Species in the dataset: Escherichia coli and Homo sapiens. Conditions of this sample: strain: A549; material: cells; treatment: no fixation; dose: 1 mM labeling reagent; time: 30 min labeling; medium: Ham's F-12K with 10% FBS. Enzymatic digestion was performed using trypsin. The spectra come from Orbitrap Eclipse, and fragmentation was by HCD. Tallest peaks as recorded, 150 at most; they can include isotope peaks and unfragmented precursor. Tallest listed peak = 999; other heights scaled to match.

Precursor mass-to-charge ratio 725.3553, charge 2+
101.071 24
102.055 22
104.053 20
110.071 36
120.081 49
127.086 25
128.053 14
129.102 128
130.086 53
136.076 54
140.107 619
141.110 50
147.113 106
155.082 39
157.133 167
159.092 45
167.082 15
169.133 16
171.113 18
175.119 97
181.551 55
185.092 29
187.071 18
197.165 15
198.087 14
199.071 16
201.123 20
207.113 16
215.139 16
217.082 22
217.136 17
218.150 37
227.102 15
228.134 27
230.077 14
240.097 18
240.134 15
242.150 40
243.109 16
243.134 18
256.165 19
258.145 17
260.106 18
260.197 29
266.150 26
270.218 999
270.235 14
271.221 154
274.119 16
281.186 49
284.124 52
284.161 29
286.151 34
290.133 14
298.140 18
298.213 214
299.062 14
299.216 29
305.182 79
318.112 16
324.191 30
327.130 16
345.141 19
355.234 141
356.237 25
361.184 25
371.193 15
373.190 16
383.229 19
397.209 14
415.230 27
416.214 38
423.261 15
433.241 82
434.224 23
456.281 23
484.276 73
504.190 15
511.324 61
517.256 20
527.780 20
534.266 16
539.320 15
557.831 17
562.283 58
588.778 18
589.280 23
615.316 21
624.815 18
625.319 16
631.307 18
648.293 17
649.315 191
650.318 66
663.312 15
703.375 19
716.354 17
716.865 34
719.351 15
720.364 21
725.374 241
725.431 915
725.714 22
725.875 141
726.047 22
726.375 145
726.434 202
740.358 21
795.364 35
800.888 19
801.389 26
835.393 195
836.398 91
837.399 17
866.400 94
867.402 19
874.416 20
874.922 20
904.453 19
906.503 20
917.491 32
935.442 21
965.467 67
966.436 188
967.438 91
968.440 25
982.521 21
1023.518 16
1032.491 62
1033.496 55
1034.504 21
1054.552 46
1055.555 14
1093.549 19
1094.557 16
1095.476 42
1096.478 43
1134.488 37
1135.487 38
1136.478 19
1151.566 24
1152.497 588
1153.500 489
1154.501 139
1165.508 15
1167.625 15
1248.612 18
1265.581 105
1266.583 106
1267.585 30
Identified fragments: Imm-Q = 101.071, Imm-E = 102.055, Imm-M = 104.053, y1-H2O = 129.102, y1-NH3 = 130.086, y1 = 147.113, a1 = 157.133, Imm-W = 159.092, LG internal = 171.113, GE internal = 187.071, SE-H2O internal = 199.071, y2-NH3 = 201.123, SE internal = 217.082, y2 = 218.150, a2 = 270.218, a2 13C = 271.221, WS internal = 274.119, b2-NH3 = 281.186, b2 = 298.213, b2 13C = 299.216, y3 = 305.182, GEM internal = 318.112, SEQ-H2O internal = 327.130, SEQ internal = 345.141, b3 = 355.234, b3 13C = 356.237, y4-H2O = 415.230, y4-NH3 = 416.214, y4 = 433.241, a4 = 456.281, b4 = 484.276, GEMW internal = 504.190, y5 = 562.283, b5 = 615.316, y6-H2O = 631.307, y6 = 649.315, y6 13C = 650.318, precursor-H2O++ = 716.354, b6 = 801.389, y7 = 835.393, y7 13C = 836.398, y7 13C2 = 837.399, y8 = 966.436, y8 13C = 967.438, y8 13C2 = 968.440, y9 = 1095.476, y9 13C = 1096.478, y10-H2O = 1134.488, y10-H2O 13C = 1135.487, y10 = 1152.497, y10 13C = 1153.500, y10 13C2 = 1154.501, y11 = 1265.581, y11 13C = 1266.583, y11 13C2 = 1267.585
Assignment: K[Propionyl]LGEMWSEQSAK, probability 90%
Modified residues: propionylation on K1 | Formula: C63H100N16O21S | Theoretical neutral mass: 1448.6970 Da | Error: -0.6 ppm | Intensity explained: 54% | Backbone bonds with an ion: 11 of 11 | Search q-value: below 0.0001 | Source protein: High mobility group protein B2 (HMGB2, P26583) | Species: Homo sapiens | Residues the ladder does not order: none